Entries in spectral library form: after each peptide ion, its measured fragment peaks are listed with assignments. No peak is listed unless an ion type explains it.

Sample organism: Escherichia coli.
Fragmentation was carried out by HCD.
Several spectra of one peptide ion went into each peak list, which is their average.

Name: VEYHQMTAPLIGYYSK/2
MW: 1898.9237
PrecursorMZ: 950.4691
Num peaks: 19
110.07 854 imm. H
136.07 652 imm. Y
147.11 310 y1+
234.14 822 y2+
266.12 413 internal-HQ
301.13 545 internal-YH
397.21 758 y3+
429.19 407 internal-YHQ
501.24 405 a4+
529.24 839 b4+
560.27 466 y4+
617.29 717 y5+
657.29 718 b5+
940.50 999 y8+
941.52 525 y8+ M+1
942.42 758 b8-H2O+
960.41 708 b8+
1011.55 488 y9+
1243.64 601 y11+
ID confidence: almost certain, 99%

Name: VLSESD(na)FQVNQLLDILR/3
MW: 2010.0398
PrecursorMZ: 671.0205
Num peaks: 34
158.09 46 y1-NH3+
173.13 32 internal-LS-CO
175.12 505 y1+
183.11 26 internal-LS-H2O
185.16 888 a2+
201.12 69 internal-LS
213.16 270 b2+
243.11 17 internal-NQ
271.18 64 y2-NH3+
282.18 27 b3-H2O+
288.20 130 y2+
300.19 29 b3+
401.29 443 y3+
441.12 30 internal-SESD(na)
499.29 75 y4-NH3+
516.31 159 y4+
629.40 177 y5+
742.48 107 y6+
748.40 43 y12++
783.40 33 y13-NH3++
791.91 210 y13++
847.43 28 y14-H2O++
853.52 41 y7-NH3+
856.44 104 y14++
870.55 48 y7+
890.95 61 y15-H2O++
891.44 118 y15-NH3++
899.95 999 y15++
928.41 29 b8+
947.49 29 y16-H2O++
947.99 43 y16-NH3++
956.49 188 y16++
967.56 70 y8-NH3+
984.58 65 y8+
ID confidence: almost certain, 99%